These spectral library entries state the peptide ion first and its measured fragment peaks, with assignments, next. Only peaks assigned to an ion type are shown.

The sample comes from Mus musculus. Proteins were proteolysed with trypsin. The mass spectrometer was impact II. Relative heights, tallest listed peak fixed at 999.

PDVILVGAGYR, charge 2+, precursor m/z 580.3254
213.09=681 = b2
312.16=628 = b3
377.19=203 = y3-H2O
416.24=168 = y8-NH3++
523.26=999 = y5
637.40=354 = b6
735.42=382 = y7
831.46=174 = y8-NH3
1062.58=140 = y10
Reliability: 0.90

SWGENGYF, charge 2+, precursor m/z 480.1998
159.09=224 = Imm-W
166.09=271 = y1
246.13=999 = a2
274.11=383 = b2
329.15=89 = y2
331.14=184 = b3
556.21=253 = b5-H2O
614.23=570 = b6-NH3
631.24=398 = b6
776.30=164 = b7-H2O
Reliability: 0.90

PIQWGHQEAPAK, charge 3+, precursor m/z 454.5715
183.15=588 = a2
218.15=267 = y2
315.21=999 = y3
329.15=146 = int(QEA)
339.20=542 = b3
386.24=172 = y4
428.23=127 = int(IQW)
497.28=226 = y5-H2O
512.26=184 = y9++
515.28=298 = y5
524.25=211 = b9++
567.29=133 = y10-H2O++
567.77=509 = y10-NH3++
643.34=156 = y6
780.40=153 = y7
837.42=453 = y8
976.47=548 = b8
1023.50=301 = y9
1047.51=158 = b9
Reliability: 0.99